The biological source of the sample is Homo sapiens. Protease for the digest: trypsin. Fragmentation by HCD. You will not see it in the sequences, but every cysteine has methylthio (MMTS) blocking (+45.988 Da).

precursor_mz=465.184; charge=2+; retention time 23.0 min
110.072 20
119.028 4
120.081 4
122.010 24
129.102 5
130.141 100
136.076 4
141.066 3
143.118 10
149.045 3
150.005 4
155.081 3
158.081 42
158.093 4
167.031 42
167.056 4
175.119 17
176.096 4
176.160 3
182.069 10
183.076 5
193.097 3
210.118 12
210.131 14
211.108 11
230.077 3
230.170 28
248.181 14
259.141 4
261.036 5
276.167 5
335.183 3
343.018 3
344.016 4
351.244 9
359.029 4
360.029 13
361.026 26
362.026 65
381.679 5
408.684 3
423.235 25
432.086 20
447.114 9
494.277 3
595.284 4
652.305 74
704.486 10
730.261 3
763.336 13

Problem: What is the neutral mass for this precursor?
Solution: Taking the proton mass 1.00728 off the m/z and then multiplying by 2 gives 928.353 Da.

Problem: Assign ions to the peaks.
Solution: 175.119 = y1 +R, 276.167 = y2 +T, 423.235 = y3 +F, 595.284 = y5 +GD, 652.305 = y6 +G, 158.093 = y1-NH3, 259.141 = y2-NH3, 763.336 = y7-NH3, 381.679 = y7-H2O^2, 261.036 = b2-NH3, 122.010 = a1, 230.077 = GGD internal, 120.081 = imm(F)

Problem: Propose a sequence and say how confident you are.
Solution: CQGGDFTR, probability 99%